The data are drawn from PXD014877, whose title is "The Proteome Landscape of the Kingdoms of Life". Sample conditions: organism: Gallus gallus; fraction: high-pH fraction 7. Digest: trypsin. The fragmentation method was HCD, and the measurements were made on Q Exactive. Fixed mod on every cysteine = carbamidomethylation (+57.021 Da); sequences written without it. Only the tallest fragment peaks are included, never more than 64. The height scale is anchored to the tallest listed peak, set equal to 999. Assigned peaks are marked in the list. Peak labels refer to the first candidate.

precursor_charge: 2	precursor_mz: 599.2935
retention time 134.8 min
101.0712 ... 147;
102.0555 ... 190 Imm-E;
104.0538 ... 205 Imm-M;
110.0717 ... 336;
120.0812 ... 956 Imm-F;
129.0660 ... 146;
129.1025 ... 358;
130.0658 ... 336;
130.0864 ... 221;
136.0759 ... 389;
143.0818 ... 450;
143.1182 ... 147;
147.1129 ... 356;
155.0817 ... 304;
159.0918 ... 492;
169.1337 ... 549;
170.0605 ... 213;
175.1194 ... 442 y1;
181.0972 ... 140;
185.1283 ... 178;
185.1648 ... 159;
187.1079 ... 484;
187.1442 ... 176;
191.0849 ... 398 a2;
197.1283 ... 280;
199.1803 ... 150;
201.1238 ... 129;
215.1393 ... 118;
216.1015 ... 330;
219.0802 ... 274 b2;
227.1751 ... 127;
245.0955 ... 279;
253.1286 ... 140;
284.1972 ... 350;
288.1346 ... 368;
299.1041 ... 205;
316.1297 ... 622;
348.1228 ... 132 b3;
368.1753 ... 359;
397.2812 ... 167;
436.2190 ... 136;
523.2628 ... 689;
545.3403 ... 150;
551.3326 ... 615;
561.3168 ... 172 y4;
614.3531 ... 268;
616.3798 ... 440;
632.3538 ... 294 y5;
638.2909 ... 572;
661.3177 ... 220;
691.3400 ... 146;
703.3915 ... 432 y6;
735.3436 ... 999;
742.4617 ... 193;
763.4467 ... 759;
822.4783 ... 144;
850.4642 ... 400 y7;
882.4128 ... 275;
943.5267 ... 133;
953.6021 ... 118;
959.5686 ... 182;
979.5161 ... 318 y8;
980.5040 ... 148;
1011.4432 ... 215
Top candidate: SMEFAAICLR
Match confidence: 99%
Molecular formula: C51H84N14O15S2
Mass error: +3.5 ppm
Share of listed intensity explained: 21%
Bonds covered: 6 of 9
Observed mass: 1196.572 Da
Cleavage: one end was not made by the enzyme